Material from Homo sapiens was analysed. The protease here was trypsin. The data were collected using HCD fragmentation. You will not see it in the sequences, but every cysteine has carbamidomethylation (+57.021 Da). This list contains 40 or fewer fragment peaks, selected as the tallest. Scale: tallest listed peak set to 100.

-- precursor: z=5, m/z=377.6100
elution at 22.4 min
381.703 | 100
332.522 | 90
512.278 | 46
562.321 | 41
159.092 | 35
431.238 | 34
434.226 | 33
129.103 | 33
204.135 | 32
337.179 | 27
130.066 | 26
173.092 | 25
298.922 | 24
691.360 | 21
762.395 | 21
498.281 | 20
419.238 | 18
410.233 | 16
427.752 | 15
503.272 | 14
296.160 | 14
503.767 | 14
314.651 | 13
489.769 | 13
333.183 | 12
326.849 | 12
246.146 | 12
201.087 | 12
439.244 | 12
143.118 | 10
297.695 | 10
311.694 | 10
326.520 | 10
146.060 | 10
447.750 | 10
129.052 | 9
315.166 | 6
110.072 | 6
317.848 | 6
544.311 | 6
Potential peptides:
- SRKHINTWVAEKTEGK (confident, 99%)
Elemental formula: C82H134N26O25 | Monoisotopic mass: 1883.0013 Da | Precursor mass error: +6.5 ppm | Intensity explained: 65% | Cleavages seen: 10 of 15 | Source protein: Serpin B6 (SERPINB6, P35237) | Taxon: Homo sapiens | Observed mass: 1883.014 Da | Residues the ladder does not order: S1-I5, G15-K16
Peaks accounted for:
381.703 | 100 y(7) 2+
332.522 | 90 n/a
512.278 | 46 b(8) 2+
562.321 | 41 y(5)
159.092 | 35 imm(W)
431.238 | 34 y(8) 2+
434.226 | 33 y(4)
129.103 | 33 y(1)-H2O
204.135 | 32 y(2)
337.179 | 27 y(6)-H2O 2+
130.066 | 26 n/a
173.092 | 25 AE-CO internal
298.922 | 24 n/a
691.360 | 21 y(6)
762.395 | 21 y(7)
498.281 | 20 n/a
419.238 | 18 b(7) 2+
410.233 | 16 b(7)-H2O 2+
427.752 | 15 n/a
503.272 | 14 b(8)-H2O 2+
296.160 | 14 n/a
503.767 | 14 b(8)-NH3 2+
314.651 | 13 n/a
489.769 | 13 n/a
333.183 | 12 y(3)
326.849 | 12 n/a
246.146 | 12 b(6) 3+
201.087 | 12 AE internal
439.244 | 12 n/a
143.118 | 10 n/a
297.695 | 10 n/a
311.694 | 10 b(5) 2+
326.520 | 10 n/a
146.060 | 10 n/a
447.750 | 10 n/a
129.052 | 9 n/a
315.166 | 6 y(3)-H2O
110.072 | 6 imm(H)
317.848 | 6 n/a
544.311 | 6 y(5)-H2O